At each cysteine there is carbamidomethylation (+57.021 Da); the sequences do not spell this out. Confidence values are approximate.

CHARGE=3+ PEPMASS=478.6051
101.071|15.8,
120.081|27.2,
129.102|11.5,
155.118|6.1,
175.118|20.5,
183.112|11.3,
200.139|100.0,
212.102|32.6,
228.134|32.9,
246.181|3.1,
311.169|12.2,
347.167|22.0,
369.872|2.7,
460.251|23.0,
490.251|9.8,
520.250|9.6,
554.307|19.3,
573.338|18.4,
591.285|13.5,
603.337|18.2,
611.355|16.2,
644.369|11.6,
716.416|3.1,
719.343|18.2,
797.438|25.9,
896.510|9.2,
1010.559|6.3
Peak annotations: 175.118 -> y1, 200.139 -> a2, 212.102 -> int(PN), 228.134 -> b2, 311.169 -> int(VPN), 369.872 -> y9+++, 554.307 -> y9++, 611.355 -> y5, 797.438 -> y6, 896.510 -> y7, 1010.559 -> y8
Match: NIVPNVWSLHVR
Estimated probability: 0.99
Lower-ranked matches: -
Mods: none; Share of listed intensity explained: 56%; Cleavages seen: 7 of 11; Protein match: Cofactor of beta-methylthiolation of ribosomal protein S12 (ycaO, Q88GU7); Residues: 182-193; Taxon: Pseudomonas putida; Measured neutral mass: 1432.793 Da; Order not fixed by the main ion series: N1-I2, S8-V11

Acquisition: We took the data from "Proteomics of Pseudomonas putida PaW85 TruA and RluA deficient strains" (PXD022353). The sample is from Pseudomonas putida KT2440. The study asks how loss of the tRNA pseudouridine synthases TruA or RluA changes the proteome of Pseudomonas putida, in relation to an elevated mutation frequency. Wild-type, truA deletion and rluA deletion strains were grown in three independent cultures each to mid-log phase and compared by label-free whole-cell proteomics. Recorded for this sample: strain: PaW85 (KT2440 isogenic); material: whole cells; genotype: truA deletion; medium: M9 glucose + casamino acids; time: mid-log phase. The peptides come from proteins digested with trypsin. The instrument used was LTQ Orbitrap XL.